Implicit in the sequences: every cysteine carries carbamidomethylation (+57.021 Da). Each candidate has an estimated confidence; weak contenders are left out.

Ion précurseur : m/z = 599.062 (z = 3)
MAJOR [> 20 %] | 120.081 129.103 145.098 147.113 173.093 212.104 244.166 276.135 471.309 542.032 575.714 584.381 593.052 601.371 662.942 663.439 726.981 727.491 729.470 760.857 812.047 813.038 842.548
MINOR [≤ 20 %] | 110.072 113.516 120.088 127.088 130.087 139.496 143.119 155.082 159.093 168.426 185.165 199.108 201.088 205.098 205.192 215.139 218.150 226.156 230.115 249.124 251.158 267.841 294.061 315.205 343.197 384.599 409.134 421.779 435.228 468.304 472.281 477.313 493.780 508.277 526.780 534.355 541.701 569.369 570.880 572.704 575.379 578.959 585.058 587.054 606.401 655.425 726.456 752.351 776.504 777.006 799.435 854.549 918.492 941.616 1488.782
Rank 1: ATGLKLAAKVIKKQTPK [confident, 99%]
Modifications: none
Elemental formula: C82H151N23O21
Theoretical neutral mass: 1794.1455 Da
Share of listed intensity explained: 64%
Protein: Myosin light chain kinase 2, skeletal/cardiac muscle (MYLK2, Q9H1R3)
Location: 306-322
Species: Homo sapiens
Fragment annotation: 147.113: y1, 244.166: y2, 601.371: y5, 729.470: y6, 842.548: y7, 421.779: y7++, 941.616: y8, 471.309: y8++, 570.880: y10++, 606.401: y11++, 662.942: y12++, 726.981: y13++, 812.047: y15++, 541.701: y15+++, 575.379: y16+++, 173.093: b2, 230.115: b3, 343.197: b4, 584.381: b6, 655.425: b7, 726.456: b8, 854.549: b9, 477.313: b10++, 776.504: b15++, 129.103: y1-H2O, 130.087: y1-NH3, 226.156: y2-H2O, 155.082: b2-H2O, 212.104: b3-H2O, 468.304: b10-H2O++, 145.098: a2, 315.205: a4, 593.052: p-H2O+++, 199.108: internal-TP, 575.714: y16+++ isotope, 663.439: y12++ isotope

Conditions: Sample organism: Homo sapiens. Proteolysis: trypsin. Note that fragmentation was by HCD.